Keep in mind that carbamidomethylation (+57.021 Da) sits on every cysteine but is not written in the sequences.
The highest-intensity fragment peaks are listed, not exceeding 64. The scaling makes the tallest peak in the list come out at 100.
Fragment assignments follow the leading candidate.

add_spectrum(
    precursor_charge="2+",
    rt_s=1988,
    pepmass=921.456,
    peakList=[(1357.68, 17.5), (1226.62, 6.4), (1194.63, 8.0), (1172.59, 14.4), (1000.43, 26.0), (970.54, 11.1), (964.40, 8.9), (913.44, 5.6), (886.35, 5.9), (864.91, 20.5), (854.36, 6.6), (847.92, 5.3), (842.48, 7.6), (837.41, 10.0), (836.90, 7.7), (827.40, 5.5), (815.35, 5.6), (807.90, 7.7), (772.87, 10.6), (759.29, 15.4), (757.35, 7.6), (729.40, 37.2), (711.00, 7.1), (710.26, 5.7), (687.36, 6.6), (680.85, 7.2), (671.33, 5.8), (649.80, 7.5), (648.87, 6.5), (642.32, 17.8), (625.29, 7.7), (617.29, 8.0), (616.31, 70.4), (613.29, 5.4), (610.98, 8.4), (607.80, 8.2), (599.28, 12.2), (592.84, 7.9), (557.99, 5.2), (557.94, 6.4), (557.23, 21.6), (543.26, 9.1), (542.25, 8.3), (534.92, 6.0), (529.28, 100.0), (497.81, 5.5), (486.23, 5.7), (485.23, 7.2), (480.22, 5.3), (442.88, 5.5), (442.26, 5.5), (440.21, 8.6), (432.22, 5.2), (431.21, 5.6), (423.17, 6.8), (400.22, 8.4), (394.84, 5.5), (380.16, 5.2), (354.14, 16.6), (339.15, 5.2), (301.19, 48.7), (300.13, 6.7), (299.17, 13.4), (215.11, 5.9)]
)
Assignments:
mz,ion
301.19,y3 +PGK
432.22,y4 +M
529.28,y5 +P
616.31,y6 +S
729.40,y7 +L
842.48,y8 +I
970.54,y10 +GA
1172.59,y12 +SD
1357.68,y15 +GGA
807.90,y18++ +AGE
864.91,y20++ +GG
299.17,b4
485.23,b6 +GE
542.25,b7 +G
599.28,b8 +G
757.35,b10 +AS
1000.43,b13 +DGA
1226.62,b15 +IL
642.32,y14-NH3++
827.40,y19-H2O++
854.36,b11-H2O
Suggested sequence: IGGAGEGGASDGAILSPMPGK
Reliability: 99%
Modified residues: none
Molecular formula: C77H128N22O28S
Protein: Methylcrotonyl-CoA carboxylase biotin-containing subunit (CCNA_02250, A0A0H3C9X8)
Protein positions: 571-591
Protein's organism: Caulobacter vibrioides
Order not fixed by the main ion series: G5-E6, G12-A13, P19-K21

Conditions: Sample source (organism): Caulobacter vibrioides NA1000. Digestion: trypsin. Which instrument? timsTOF Pro.